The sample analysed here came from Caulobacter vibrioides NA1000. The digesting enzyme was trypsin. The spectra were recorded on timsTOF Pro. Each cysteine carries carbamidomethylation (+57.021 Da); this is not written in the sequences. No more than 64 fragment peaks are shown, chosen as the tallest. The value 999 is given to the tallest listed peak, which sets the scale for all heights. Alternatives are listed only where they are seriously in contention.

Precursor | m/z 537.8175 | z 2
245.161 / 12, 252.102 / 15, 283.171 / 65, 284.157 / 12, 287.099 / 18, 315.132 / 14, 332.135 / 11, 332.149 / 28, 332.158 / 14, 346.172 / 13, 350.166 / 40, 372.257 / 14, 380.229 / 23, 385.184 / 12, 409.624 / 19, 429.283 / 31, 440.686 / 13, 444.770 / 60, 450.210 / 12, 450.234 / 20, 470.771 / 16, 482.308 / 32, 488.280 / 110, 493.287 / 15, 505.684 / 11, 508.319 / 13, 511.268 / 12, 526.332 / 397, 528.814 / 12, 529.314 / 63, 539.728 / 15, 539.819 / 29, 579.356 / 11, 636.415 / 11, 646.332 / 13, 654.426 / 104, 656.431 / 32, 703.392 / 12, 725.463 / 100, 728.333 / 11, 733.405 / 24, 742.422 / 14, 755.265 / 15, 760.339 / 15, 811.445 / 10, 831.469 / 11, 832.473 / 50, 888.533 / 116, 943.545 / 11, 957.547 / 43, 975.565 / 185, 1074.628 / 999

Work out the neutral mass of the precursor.
First m/z − 1.00728, then × 2: 1073.620 Da.

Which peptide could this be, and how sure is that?
1) VSYAKPGKPK [0.99]

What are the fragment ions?
y3 +KPK (372.257), y4 +G (429.283), y5 +P (526.332), y6 +K (654.426), y7 +A (725.463), y8 +Y (888.533), y8(2+) (444.770), y9 +S (975.565), y9(2+) (488.280), b3 +VSY (350.166), b8 (831.469), y9-18 (957.547), b3-18 (332.158), p-18(2+) (528.814), p-17(2+) (529.314), p (1074.628), internal PGKP (380.229), internal SYAK (450.234)

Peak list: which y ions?
y3, y4, y5, y6, y7, y8 and y9.

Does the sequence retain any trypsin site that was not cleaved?
No, none.

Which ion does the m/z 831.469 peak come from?
Ion: b8. m/z: 831.469. Corresponds to the first 8 residues (VSYAKPGK), charge 1+.

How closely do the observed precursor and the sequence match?
The calculated value is m/z 537.8189, and the resulting error is -2.7 ppm.